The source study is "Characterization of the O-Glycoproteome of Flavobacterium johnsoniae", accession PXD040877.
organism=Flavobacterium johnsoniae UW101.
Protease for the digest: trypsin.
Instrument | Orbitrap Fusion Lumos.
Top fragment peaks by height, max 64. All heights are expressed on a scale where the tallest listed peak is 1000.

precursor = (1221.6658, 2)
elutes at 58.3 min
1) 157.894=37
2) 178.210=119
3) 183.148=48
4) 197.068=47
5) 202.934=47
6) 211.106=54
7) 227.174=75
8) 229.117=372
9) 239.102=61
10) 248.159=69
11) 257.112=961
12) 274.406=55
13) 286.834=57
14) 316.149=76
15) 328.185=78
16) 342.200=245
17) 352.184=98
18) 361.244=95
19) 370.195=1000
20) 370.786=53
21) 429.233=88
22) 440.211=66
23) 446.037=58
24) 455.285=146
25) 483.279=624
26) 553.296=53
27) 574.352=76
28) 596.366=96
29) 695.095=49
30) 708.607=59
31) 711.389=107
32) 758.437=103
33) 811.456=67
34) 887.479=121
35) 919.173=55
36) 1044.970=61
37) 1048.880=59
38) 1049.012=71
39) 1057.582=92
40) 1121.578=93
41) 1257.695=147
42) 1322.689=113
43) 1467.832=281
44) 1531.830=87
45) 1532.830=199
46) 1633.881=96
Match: [+42.0106]-DVLLLDVTPLSLGIETM[+15.9949]GGVLTK - 40%
Peak assignments: 227.17: internal-LL | 229.12: a2 | 239.10: b2-H2O | 248.16: y2 | 257.11: b2 | 316.15: internal-DVT | 328.19: internal-LDV | 342.20: a3 | 352.18: b3-H2O | 361.24: y3 | 370.20: b3 | 429.23: internal-LDVT | 455.29: a4 | 483.28: b4 | 574.35: y6 | 596.37: b5 | 711.39: b6 | 758.44: y8-CH4SO | 887.48: y9-CH4SO | 1057.58: y11-CH4SO | 1121.58: y11 | 1257.70: y13-CH4SO | 1467.83: y15-CH4SO | 1531.83: y15